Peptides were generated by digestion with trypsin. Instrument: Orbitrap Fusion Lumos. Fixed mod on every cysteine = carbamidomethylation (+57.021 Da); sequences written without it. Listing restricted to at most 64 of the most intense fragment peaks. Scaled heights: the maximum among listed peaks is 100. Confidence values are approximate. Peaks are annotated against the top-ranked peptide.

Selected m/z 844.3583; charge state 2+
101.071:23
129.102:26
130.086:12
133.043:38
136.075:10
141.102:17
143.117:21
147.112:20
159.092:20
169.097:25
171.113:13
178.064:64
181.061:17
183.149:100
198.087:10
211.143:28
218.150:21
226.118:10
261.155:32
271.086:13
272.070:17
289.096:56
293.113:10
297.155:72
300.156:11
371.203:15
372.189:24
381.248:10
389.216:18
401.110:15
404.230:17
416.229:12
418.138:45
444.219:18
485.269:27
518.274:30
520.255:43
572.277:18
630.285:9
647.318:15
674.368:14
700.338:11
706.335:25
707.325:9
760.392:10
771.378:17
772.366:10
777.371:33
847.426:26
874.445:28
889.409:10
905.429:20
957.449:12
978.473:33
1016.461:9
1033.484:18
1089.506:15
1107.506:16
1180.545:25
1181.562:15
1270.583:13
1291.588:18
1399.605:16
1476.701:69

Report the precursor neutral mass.
1686.702 Da. Working: subtract the proton mass 1.00728 from the m/z, then multiply by 2.

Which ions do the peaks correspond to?
101.07	imm Q
129.10	y1-18
130.09	y1-17
133.04	a1
136.08	imm Y
147.11	y1
159.09	imm W
218.15	y2
271.09	b2-18
272.07	b2-17
289.10	b2
372.19	y6-17^2
401.11	b3-17
404.23	y3
418.14	b3
518.27	y4
630.29	y5-17
647.32	y5
760.39	y6
847.43	y7
978.47	y8
1089.51	y9-18
1107.51	y9
1270.58	y10
1399.61	y11

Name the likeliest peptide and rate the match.
CQEYEMSLENWAK, very strong

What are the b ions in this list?
b2 and b3.

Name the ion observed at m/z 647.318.
For m/z 647.318, the assignment is y5: the last 5 residues (ENWAK), charge 1+.